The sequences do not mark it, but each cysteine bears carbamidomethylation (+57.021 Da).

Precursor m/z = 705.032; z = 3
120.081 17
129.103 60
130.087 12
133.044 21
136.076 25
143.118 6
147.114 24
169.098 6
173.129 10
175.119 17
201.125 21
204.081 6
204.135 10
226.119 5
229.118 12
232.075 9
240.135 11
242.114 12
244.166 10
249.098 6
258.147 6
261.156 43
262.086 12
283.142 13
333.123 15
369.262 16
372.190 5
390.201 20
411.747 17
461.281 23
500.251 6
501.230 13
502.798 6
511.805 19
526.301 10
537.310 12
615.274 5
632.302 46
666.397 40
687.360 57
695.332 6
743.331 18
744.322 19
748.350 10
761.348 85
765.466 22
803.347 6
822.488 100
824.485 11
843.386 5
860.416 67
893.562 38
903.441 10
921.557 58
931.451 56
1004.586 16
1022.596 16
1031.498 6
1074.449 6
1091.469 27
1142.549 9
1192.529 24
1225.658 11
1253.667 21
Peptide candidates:
1. VIRPAEVGVTCAVENQEGGK, 99%
Modifications: only the fixed ones | Theoretical neutral mass: 2112.0634 Da | Intensity explained: 81% | Cleavages seen: 14 of 19 | Stretches of unproven order: V1-R3, P4-E6, N15-Q16
Ion assignments: 129.103 y1-H2O; 130.087 y1-NH3; 133.044 imm C(cam); 147.114 y1; 169.098 internal PA; 173.129 internal VT-CO; 201.125 internal VT; 204.081 internal CA-CO; 204.135 y2; 229.118 internal EV; 232.075 internal CA; 240.135 internal GVT-H2O; 258.147 internal GVT; 261.156 y3; 262.086 internal TC; 333.123 internal TCA; 369.262 b3; 372.190 y4-H2O; 390.201 y4; 411.747 b8++; 461.281 b9++; 500.251 y5-H2O; 501.230 y5-NH3; 502.798 b10-H2O++; 511.805 b10++; 615.274 y6-NH3; 632.302 y6; 666.397 b6; 743.331 y7-H2O; 744.322 y7-NH3; 761.348 y7; 765.466 b7; 822.488 b8; 843.386 y8-NH3; 860.416 y8; 893.562 a9; 921.557 b9; 931.451 y9; 1004.586 b10-H2O; 1022.596 b10; 1074.449 y10-NH3; 1091.469 y10; 1192.529 y11; 1253.667 b12

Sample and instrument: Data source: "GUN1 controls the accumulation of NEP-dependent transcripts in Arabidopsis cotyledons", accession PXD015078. The biological material was derived from Arabidopsis thaliana. Sample details: strain: Col-0; genotype: wild type; material: seedlings (cotyledons); treatment: lincomycin; time: 6 days after sowing; extract: soluble protein fraction. Peptides were produced with trypsin as the protease. The spectra were recorded on Q Exactive.